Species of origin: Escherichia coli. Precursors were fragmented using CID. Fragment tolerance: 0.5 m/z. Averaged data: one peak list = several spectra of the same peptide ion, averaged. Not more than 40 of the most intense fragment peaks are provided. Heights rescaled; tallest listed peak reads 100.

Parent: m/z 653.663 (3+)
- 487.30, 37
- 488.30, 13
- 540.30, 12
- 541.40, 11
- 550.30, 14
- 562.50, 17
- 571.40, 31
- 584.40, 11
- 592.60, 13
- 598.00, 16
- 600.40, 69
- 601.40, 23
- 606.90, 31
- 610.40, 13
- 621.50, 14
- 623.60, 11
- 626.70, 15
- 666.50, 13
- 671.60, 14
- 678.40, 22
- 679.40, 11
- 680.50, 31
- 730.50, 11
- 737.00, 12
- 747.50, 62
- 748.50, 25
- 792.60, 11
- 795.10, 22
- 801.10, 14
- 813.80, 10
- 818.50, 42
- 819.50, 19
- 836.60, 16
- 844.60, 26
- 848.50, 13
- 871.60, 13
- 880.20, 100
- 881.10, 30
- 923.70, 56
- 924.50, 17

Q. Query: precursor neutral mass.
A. Subtract 1.00728 from the m/z and multiply the result by 3: 1957.967 Da.

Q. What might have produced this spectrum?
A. ISAVEHDQNM[Oxidation]AFIQALR (99%)

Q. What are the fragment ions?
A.
487.30 → y4
488.30 → y4 M+1
540.30 → y9²⁺
571.40 → b10²⁺
600.40 → y5
601.40 → y5 M+1
606.90 → b11²⁺
680.50 → b12²⁺
737.00 → b13²⁺
747.50 → y6
748.50 → y6 M+1
795.10 → y13²⁺
801.10 → b14²⁺
818.50 → y7
819.50 → y7 M+1
836.60 → b15²⁺
844.60 → y14²⁺
880.20 → y15²⁺
923.70 → y16²⁺